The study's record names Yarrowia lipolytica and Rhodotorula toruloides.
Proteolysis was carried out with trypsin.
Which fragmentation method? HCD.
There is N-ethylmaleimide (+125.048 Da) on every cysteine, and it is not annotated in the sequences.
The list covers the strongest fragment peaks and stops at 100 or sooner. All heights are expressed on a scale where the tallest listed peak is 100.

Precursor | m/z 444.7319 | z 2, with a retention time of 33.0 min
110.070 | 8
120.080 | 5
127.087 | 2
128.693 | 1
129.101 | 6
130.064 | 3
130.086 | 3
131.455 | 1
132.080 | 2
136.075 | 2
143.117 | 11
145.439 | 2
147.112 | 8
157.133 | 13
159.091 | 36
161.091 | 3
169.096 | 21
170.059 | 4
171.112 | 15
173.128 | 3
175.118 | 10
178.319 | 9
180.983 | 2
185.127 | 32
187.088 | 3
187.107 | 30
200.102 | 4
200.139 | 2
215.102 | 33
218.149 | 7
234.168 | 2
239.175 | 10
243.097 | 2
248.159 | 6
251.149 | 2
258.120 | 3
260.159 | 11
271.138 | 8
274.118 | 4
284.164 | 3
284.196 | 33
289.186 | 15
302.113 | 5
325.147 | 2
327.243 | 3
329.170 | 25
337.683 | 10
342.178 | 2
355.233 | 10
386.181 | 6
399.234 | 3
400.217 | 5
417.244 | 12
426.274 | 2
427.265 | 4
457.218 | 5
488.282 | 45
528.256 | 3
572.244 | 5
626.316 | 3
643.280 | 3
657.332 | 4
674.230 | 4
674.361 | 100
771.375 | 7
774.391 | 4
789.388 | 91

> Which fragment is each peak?
147.112 [y1], 218.149 [y2], 289.186 [y3], 417.244 [y4], 488.282 [y5], 674.361 [y6], 337.683 [y6^2], 789.388 [y7], 215.102 [b2], 129.101 [y1-H2O], 130.086 [y1-NH3], 200.139 [y2-H2O], 399.234 [y4-H2O], 400.217 [y4-NH3], 657.332 [y6-NH3], 329.170 [y6-NH3^2], 771.375 [y7-H2O], 187.107 [a2], 200.102 [int AQ], 271.138 [int AQA], 274.118 [int DW-CO], 302.113 [int DW], 342.178 [int AQAA], 386.181 [int WAQ], 457.218 [int WAQA], 159.091 [immonium W]

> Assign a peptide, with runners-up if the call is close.
  VDWAQAAK: confident

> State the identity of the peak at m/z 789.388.
The peak at m/z 789.388 is assigned to y7, which represents the last 7 residues (DWAQAAK), charge 1+.

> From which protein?
Replication protein A subunit (FGENESH: predicted gene_7.290, A0A0K3CE99, Rhodotorula toruloides), residues 604 to 611; the same sequence is also encoded elsewhere (other genes: 3).

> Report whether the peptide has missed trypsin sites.
No, none.

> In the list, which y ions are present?
y1, y2, y3, y4, y5, y6 and y7.